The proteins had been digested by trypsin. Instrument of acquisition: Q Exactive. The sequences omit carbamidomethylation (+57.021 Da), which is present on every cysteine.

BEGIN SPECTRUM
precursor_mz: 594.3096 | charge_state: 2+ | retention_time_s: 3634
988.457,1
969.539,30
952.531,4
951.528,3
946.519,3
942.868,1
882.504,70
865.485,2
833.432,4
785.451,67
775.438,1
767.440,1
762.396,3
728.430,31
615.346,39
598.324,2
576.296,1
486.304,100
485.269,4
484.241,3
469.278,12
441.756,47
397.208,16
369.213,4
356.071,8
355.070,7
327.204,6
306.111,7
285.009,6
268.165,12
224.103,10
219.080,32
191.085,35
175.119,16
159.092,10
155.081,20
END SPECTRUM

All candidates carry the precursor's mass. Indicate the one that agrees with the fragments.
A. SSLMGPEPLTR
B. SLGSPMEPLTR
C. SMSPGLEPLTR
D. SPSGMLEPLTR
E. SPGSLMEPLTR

The answer is C.

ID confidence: 0.99
Annotated peaks:
internal PG: 155.081
y1: 175.119
a2: 191.085
b2: 219.080
internal PGL: 268.165
b3: 306.111
internal PGLE: 397.208
y8++: 441.756
y4-NH3: 469.278
y9++: 485.269
y4: 486.304
y5-NH3: 598.324
y5: 615.346
y6: 728.430
y7-H2O: 767.440
y7: 785.451
y8-NH3: 865.485
y8: 882.504
y9-H2O: 951.528
y9: 969.539